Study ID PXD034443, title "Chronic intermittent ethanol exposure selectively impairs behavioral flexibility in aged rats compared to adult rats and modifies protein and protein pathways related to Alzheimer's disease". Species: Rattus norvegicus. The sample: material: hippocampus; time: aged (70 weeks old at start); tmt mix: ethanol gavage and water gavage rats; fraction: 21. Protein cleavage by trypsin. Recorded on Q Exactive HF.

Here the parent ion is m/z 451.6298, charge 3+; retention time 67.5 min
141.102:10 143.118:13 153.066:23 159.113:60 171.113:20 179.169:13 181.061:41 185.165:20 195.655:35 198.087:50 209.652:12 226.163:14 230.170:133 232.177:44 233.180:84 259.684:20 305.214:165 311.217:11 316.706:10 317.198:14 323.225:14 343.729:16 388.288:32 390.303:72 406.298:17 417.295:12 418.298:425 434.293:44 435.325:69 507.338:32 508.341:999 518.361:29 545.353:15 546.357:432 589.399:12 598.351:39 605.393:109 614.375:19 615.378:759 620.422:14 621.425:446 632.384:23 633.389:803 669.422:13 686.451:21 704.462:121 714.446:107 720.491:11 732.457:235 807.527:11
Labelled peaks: y1²⁺ 226.163, y2 508.341, y3 621.425, y3²⁺ 311.217, y4 720.491, y5 807.527, b1 418.298, b2 546.357, b3 633.389, b4 732.457, y1-NH3 434.293, b3-H2O 615.378, b4-H2O 714.446, a1 390.303, a2 518.361, a3 605.393, a4 704.462, int(LG-CO) 143.118, int(LG) 171.113, whole tag 305.214
Top hit: (tmtpro)-LQSVLGK(tmtpro)
Confidence: 0.99
Lower-ranked matches: nothing close
Chemical formula: C49[13C]14H111N11[15N]4O16
Calculated mass: 1351.8684 Da
Mass error: -0.6 ppm
Explained intensity: 84%
Bonds covered: 6 of 6
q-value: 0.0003
Observed mass: 1351.868 Da
Order not shown by the fragments: none